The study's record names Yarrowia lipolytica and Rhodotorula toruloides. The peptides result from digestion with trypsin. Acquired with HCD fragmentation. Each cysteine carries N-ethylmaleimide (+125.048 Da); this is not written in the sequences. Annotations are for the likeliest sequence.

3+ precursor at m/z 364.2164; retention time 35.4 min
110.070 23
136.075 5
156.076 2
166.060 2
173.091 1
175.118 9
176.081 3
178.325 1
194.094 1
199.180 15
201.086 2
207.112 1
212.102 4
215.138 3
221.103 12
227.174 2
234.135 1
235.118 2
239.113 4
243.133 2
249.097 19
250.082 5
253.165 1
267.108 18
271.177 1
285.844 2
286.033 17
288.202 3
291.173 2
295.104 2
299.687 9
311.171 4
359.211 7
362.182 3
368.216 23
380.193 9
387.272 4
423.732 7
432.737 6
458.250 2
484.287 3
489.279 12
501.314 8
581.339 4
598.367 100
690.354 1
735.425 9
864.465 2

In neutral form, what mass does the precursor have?
Multiplying (m/z − 1.00728) by 3 gives a neutral mass of 1089.627 Da.

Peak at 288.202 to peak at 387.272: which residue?
That is a gap of 99.070, so it matches valine (V) (residue mass 99.068).

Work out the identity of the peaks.
175.118 → y1
288.202 → y2
387.272 → y3
501.314 → y4
598.367 → y5
299.687 → y5^2
735.425 → y6
368.216 → y6^2
864.465 → y7
432.737 → y7^2
489.279 → y8^2
227.174 → b2
271.177 → y2-NH3
484.287 → y4-NH3
581.339 → y5-NH3
291.173 → y5-NH3^2
423.732 → y7-H2O^2
199.180 → a2
212.102 → internal PN
215.138 → internal IE-CO
235.118 → internal HP
239.113 → internal EH-CO
243.133 → internal IE
249.097 → internal EH-H2O
267.108 → internal EH
311.171 → internal PNV
362.182 → internal IEH-H2O
380.193 → internal IEH
110.070 → imm H

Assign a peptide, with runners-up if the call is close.
1. LIEHPNVLR [0.99]